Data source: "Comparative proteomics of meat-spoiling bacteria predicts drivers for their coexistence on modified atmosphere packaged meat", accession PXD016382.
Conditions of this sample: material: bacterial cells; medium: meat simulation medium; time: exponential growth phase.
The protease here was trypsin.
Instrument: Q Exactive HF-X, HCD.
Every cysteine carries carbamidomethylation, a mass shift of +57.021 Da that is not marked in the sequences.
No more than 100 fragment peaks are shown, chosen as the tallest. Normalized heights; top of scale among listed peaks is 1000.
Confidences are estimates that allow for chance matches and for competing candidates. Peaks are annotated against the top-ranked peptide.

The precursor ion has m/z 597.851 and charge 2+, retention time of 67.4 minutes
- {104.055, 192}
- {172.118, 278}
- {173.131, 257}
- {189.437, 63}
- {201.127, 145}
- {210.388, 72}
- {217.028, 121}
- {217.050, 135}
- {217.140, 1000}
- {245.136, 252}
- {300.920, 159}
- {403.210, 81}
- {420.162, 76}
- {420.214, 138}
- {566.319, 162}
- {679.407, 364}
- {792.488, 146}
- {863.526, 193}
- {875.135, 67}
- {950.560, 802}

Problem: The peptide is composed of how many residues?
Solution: It has 10 residues.

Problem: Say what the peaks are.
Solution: [(566.319, "y4"), (679.407, "y5 +I"), (792.488, "y6 +I"), (863.526, "y7 +A"), (950.560, "y8 +S"), (245.136, "b2 +MI"), (403.210, "b4 +SA"), (217.140, "a2"), (173.131, "int. IS-CO"), (201.127, "int. IS"), (104.055, "immonium M")]

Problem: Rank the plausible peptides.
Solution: MISAIIMLFR [99%]

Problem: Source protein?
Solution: Quinol oxidase subunit 1 (qoxB, A0A2X0QZM3, Brochothrix thermosphacta), residues 64 to 73.